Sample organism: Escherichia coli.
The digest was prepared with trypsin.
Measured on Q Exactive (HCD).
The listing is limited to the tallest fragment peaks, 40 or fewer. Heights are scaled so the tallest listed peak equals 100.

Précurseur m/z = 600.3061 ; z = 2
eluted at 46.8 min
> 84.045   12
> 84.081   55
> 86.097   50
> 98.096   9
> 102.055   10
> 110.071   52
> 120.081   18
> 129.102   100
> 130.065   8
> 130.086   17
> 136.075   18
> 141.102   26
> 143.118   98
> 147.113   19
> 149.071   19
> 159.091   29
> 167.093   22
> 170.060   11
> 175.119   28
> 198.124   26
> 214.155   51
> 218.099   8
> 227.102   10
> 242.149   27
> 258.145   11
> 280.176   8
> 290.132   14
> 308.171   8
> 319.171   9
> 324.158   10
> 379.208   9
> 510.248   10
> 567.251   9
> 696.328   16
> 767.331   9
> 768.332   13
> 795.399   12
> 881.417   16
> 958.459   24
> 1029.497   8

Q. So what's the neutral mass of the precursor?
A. Applying (m/z − 1.00728) × 2 yields 1198.598 Da.

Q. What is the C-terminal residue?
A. R, arginine.

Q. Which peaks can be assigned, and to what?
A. 175.119: y1 +R, 319.171: y3 +SG, 696.328: y6 +TFE, 795.399: y7 +V, 958.459: y8 +Y, 1029.497: y9 +A, 242.149: b2 +[Carbamidomethyl]-LA, 143.118: a1, 214.155: a2, 84.045: imm(E-H2O), 86.097: imm(L/I), 102.055: imm(E), 120.081: imm(F), 136.075: imm(Y)

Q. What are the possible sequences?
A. [Carbamidomethyl]-LAYVTFESGR (85%)